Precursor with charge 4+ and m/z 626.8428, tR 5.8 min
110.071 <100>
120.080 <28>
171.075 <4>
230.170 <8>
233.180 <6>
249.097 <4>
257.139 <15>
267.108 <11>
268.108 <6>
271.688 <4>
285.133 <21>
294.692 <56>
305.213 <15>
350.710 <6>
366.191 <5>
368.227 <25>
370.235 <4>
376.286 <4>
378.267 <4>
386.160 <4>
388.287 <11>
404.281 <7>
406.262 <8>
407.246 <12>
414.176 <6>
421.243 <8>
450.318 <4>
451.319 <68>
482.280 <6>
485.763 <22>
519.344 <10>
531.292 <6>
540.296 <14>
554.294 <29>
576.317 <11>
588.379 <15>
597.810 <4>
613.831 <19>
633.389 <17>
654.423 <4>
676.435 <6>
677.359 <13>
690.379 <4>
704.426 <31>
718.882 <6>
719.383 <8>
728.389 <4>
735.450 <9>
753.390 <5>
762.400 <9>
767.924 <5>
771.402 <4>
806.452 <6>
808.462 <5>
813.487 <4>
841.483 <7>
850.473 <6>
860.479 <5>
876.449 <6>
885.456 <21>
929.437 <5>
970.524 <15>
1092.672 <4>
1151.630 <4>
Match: [TMTpro]-TLNAHEHFVTSLDFHK[TMTpro] [99%]
Chemical formula: C102[13C]14H176N26[15N]4O31
Theoretical neutral mass: 2503.3469 Da
Mass error: -1.9 ppm
Bond coverage: 13 of 15
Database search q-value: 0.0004
Protein match: Platelet-activating factor acetylhydrolase IB subunit beta (PAFAH1B1, P43034)
Residues whose order the peaks leave open: F8-V9, T10-S11
Assigned peaks: [(110.07, "immonium H"), (451.32, "y1"), (294.69, "y2++"), (704.43, "b4"), (554.29, "b7++"), (120.08, "immonium F"), (368.23, "y3++"), (485.76, "b6++"), (885.46, "b13++"), (285.13, "internal HF"), (633.39, "b3"), (257.14, "internal HF-CO"), (305.21, "cleaved tag"), (588.38, "y2"), (970.52, "b6"), (677.36, "b9++"), (267.11, "internal HE"), (576.32, "y7++"), (519.34, "b2"), (735.45, "y3"), (762.40, "b11-H2O++"), (421.24, "b5++"), (719.38, "b10-NH3++"), (406.26, "b1"), (841.48, "b5"), (414.18, "internal EHF"), (718.88, "b10-H2O++"), (876.45, "b13-H2O++"), (850.47, "y4"), (482.28, "y5++"), (767.92, "y10++"), (813.49, "a5"), (1151.63, "y7"), (249.10, "internal HE-H2O"), (771.40, "b11++"), (690.38, "y9-H2O++"), (378.27, "a1")]

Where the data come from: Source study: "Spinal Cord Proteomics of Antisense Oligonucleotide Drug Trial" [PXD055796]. Sample origin: Homo sapiens. Cleaved with trypsin. Mass spectrometer: Orbitrap Astral. Fragmentation method: HCD.